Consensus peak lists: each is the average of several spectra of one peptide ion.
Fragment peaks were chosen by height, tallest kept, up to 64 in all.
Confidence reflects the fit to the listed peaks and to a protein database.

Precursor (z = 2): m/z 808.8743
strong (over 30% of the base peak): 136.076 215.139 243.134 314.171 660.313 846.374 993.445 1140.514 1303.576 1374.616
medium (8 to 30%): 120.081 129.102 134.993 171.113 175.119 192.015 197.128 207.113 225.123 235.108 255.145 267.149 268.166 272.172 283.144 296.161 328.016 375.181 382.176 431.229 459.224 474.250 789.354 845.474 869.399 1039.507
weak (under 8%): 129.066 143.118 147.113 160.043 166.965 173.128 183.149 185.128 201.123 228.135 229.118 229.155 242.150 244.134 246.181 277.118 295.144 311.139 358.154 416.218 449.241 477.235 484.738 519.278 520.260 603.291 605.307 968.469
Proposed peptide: EIAYFFGEGEVCPR - 99%
Modified residues: none | From protein: Nucleoside diphosphate kinase (ndk, P0A763) | Protein's organism: Escherichia coli | Residues whose order the peaks leave open: E1-I2
Fragment annotation: F immonium (120.08) | Y immonium (136.08) | y1 (175.12) | int IA (185.13) | int EV-CO (201.12) | int AY-CO (207.11) | a2 (215.14) | b2-H2O (225.12) | int EV (229.12) | int AY (235.11) | b2 (243.13) | b2 13C (244.13) | y2-NH3 (255.15) | int FF-CO (267.15) | y2 (272.17) | int YF-CO (283.14) | int FF (295.14) | b3-H2O (296.16) | int YF (311.14) | b3 (314.17) | y3-NH3 (358.15) | y3 (375.18) | int AYF (382.18) | a4 (449.24) | b4-H2O (459.22) | y4 (474.25) | b4 (477.24) | y5 (603.29) | y6 (660.31) | y7 (789.35) | y8 (846.37) | y9 (993.45) | y10 (1140.51) | y11 (1303.58) | y12 (1374.62)

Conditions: The sample under study is from Escherichia coli. Fragmentation used: HCD.